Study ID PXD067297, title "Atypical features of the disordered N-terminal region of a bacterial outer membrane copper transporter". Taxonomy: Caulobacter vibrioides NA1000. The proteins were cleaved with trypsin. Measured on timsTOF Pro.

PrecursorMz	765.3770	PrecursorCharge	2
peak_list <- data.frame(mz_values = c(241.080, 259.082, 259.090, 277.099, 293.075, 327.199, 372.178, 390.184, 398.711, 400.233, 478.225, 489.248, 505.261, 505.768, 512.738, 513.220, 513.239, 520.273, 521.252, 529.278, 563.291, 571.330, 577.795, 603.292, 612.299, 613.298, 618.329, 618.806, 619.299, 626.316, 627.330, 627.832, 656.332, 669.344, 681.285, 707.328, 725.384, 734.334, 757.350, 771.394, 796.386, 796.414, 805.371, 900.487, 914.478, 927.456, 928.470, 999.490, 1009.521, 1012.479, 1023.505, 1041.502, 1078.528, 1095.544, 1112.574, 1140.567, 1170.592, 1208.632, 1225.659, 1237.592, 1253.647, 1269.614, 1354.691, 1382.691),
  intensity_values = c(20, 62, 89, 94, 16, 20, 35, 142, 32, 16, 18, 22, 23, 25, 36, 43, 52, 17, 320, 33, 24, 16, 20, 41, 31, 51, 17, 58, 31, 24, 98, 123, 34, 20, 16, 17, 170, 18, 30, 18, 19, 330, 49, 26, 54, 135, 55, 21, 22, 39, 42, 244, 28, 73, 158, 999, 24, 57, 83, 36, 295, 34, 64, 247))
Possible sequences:
  KPDGDVLAMNVIEE | 99%
Molecular formula: C65H108N16O24S
Calculated mass: 1528.7443 Da
Mass error: -3.2 ppm
Explained intensity: 78%
Bonds covered: 9 of 13
Protein: Fructose-1,6-bisphosphate aldolase (CCNA_03360, A0A0H3CBD8)
Protein positions: 206-219
Species: Caulobacter vibrioides
Observed mass: 1528.739 Da
Cleavage: one end was not made by the enzyme
Identified fragments:
m/z 277.099: y2
m/z 390.184: y3
m/z 489.248: y4
m/z 603.292: y5
m/z 734.334: y6
m/z 805.371: y7
m/z 513.220: b5
m/z 612.299: b6
m/z 725.384: b7
m/z 796.414: b8
m/z 398.711: b8^2
m/z 927.456: b9
m/z 1041.502: b10
m/z 521.252: b10^2
m/z 1140.567: b11
m/z 1253.647: b12
m/z 627.330: b12^2
m/z 1382.691: b13
m/z 259.090: y2-H2O
m/z 372.178: y3-H2O
m/z 512.738: b10-NH3^2
m/z 618.329: b12-H2O^2
m/z 618.806: b12-NH3^2
m/z 1112.574: a11
m/z 1225.659: a12
m/z 1354.691: a13
m/z 327.199: int NVI
m/z 627.832: b12^2 iso1